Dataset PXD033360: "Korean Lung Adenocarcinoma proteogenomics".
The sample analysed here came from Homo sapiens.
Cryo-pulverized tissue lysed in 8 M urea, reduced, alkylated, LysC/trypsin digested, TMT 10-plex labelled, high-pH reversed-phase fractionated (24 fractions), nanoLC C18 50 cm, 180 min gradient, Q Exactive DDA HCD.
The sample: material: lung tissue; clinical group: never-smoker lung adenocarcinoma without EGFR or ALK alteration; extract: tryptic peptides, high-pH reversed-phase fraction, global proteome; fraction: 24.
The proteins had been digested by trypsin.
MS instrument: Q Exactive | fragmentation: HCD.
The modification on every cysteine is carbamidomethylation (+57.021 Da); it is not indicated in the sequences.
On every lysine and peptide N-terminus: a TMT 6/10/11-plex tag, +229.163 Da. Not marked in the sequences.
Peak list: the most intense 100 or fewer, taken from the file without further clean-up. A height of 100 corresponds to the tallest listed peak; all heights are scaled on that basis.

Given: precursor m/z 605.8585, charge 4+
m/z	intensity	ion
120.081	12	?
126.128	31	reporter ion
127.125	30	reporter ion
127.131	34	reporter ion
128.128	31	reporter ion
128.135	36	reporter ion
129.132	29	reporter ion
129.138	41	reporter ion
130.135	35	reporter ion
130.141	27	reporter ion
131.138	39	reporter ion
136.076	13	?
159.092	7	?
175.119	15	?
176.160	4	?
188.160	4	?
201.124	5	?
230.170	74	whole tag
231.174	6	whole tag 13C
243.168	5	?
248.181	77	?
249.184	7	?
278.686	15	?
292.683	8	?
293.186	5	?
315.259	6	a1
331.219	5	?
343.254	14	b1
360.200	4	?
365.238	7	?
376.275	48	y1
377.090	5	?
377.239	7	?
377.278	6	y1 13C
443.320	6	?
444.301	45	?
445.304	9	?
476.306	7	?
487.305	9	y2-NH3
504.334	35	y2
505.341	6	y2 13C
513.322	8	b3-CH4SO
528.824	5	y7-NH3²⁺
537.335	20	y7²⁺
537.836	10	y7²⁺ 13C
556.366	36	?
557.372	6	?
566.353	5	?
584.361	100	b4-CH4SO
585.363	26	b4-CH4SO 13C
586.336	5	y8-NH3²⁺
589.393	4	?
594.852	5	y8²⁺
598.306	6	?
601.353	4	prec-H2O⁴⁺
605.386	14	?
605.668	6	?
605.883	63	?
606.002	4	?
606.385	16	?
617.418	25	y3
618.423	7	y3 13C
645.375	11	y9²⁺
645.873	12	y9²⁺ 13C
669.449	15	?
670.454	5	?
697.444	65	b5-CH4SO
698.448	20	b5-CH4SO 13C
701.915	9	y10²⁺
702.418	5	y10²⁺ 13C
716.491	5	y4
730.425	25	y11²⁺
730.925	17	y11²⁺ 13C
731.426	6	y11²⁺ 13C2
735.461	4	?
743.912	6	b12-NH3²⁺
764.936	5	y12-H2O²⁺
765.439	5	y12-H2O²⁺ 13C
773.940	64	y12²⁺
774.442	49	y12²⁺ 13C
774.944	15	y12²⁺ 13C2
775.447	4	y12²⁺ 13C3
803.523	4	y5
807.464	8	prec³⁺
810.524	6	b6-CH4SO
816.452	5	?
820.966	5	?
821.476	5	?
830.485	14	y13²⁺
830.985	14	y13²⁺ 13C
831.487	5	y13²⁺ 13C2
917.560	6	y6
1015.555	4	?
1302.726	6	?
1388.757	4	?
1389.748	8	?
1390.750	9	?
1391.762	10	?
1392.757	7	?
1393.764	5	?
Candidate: LM[Oxidation]SALLSGLTDRNSVIQK (0.90)
Monoisotopic mass: 2419.3874 Da; Intensity explained: 68%; Cleavages seen: 14 of 17; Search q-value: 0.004; Source protein: Proteasome adapter and scaffold protein ECM29 (ECPAS, Q5VYK3); Location: 1401-1418; Taxon: Homo sapiens; Observed mass: 2419.405 Da; Residues whose order the peaks leave open: M2-L5